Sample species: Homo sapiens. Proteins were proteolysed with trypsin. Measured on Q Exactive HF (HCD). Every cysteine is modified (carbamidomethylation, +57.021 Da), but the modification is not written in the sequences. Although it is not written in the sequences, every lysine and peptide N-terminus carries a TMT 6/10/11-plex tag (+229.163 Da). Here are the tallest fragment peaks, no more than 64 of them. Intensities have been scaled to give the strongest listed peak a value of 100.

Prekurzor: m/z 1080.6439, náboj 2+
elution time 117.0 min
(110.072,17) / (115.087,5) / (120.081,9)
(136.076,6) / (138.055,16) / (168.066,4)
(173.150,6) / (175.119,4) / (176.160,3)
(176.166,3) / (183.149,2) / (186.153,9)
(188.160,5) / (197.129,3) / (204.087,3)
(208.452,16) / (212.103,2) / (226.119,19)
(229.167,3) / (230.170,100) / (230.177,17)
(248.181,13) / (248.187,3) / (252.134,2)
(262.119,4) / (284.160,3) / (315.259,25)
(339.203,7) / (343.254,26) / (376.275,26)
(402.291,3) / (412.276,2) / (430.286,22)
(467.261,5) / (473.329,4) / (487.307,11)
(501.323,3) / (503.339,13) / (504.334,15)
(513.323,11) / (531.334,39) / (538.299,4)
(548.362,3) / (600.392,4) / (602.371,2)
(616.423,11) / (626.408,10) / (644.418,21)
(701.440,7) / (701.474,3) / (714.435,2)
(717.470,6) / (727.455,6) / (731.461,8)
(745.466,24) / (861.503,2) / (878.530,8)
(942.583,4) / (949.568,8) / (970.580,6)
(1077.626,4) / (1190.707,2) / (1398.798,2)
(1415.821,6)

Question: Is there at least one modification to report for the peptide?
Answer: No, nothing to report.

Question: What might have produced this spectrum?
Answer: ISTITPQIQAFNLQK
Probability: 99%
Could also be: none

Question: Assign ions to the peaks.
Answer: {"y1": 376.275, "y2": 504.334, "y4": 731.461, "y5": 878.530, "y6": 949.568, "y7": 1077.626, "y8": 1190.707, "y10": 1415.821, "b1": 343.254, "b2": 430.286, "b3": 531.334, "b4": 644.418, "b5": 745.466, "b7": 970.580, "y2-NH3": 487.307, "y3-NH3": 600.392, "y4-NH3": 714.435, "y5-NH3": 861.503, "y10-NH3": 1398.798, "b2-H2O": 412.276, "b3-H2O": 513.323, "b4-H2O": 626.408, "b5-H2O": 727.455, "a1": 315.259, "a2": 402.291, "a3": 503.339, "a4": 616.423, "a5": 717.470, "a7": 942.583, "int. PQ": 226.119, "int. FN": 262.119, "int. PQI": 339.203, "int. PQIQ": 467.261, "int. PQIQA": 538.299, "F immonium": 120.081, "tag ion": 230.170}

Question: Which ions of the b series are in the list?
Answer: b1, b2, b3, b4, b5 and b7.

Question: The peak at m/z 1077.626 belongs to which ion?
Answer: m/z 1077.626 is assigned as y7, that is, the last 7 residues (QAFNLQK), charge 1+.

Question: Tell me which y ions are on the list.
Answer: y1, y2, y4, y5, y6, y7, y8 and y10.

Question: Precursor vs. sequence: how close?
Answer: The calculated value is m/z 1080.6433, and the resulting error is +0.6 ppm.